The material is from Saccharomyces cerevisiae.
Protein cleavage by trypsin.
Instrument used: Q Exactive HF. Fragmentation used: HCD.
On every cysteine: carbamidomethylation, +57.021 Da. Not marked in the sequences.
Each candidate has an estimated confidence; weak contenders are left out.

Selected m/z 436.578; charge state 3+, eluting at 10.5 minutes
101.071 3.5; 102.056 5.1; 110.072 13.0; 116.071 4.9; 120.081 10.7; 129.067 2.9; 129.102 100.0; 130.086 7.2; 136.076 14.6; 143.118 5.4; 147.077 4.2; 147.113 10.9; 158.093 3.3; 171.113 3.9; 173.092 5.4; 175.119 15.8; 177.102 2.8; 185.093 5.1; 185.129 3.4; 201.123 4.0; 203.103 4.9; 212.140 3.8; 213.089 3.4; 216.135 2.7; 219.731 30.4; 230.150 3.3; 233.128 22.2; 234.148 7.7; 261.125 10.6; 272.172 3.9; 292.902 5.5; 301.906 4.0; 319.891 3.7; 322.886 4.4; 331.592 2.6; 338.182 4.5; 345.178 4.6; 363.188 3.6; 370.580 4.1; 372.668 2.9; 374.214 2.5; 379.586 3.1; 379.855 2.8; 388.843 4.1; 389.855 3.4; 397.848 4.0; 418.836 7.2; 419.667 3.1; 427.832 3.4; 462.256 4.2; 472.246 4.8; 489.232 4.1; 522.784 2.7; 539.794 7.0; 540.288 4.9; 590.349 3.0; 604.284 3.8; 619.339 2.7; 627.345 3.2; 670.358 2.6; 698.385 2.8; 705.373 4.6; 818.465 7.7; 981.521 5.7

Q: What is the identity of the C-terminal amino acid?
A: Residue: lysine (K).

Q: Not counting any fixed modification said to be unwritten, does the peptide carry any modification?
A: No modifications to list.

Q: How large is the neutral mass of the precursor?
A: 1306.712 Da, obtained as 3 × (m/z − 1.00728).

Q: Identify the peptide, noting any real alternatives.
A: TKPYLDKVESK - firm, 99%

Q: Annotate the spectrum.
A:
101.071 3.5 unknown; 102.056 5.1 E immonium; 110.072 13.0 unknown; 116.071 4.9 unknown; 120.081 10.7 unknown; 129.067 2.9 unknown; 129.102 100.0 y1-H2O; 130.086 7.2 y1-NH3; 136.076 14.6 Y immonium; 143.118 5.4 unknown; 147.077 4.2 unknown; 147.113 10.9 y1; 158.093 3.3 unknown; 171.113 3.9 unknown; 173.092 5.4 y3-H2O^2; 175.119 15.8 unknown; 177.102 2.8 unknown; 185.093 5.1 unknown; 185.129 3.4 unknown; 201.123 4.0 unknown; 203.103 4.9 unknown; 212.140 3.8 b2-H2O; 213.089 3.4 unknown; 216.135 2.7 y2-H2O; 219.731 30.4 unknown; 230.150 3.3 b2; 233.128 22.2 unknown; 234.148 7.7 y2; 261.125 10.6 unknown; 272.172 3.9 unknown; 292.902 5.5 unknown; 301.906 4.0 unknown; 319.891 3.7 unknown; 322.886 4.4 unknown; 331.592 2.6 unknown; 338.182 4.5 unknown; 345.178 4.6 y3-H2O; 363.188 3.6 y3; 370.580 4.1 unknown; 372.668 2.9 unknown; 374.214 2.5 unknown; 379.586 3.1 unknown; 379.855 2.8 unknown; 388.843 4.1 unknown; 389.855 3.4 unknown; 397.848 4.0 unknown; 418.836 7.2 unknown; 419.667 3.1 unknown; 427.832 3.4 unknown; 462.256 4.2 y4; 472.246 4.8 unknown; 489.232 4.1 internal PYLD; 522.784 2.7 unknown; 539.794 7.0 y9^2; 540.288 4.9 unknown; 590.349 3.0 y5; 604.284 3.8 unknown; 619.339 2.7 unknown; 627.345 3.2 unknown; 670.358 2.6 unknown; 698.385 2.8 unknown; 705.373 4.6 y6; 818.465 7.7 y7; 981.521 5.7 y8

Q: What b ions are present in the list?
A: b2.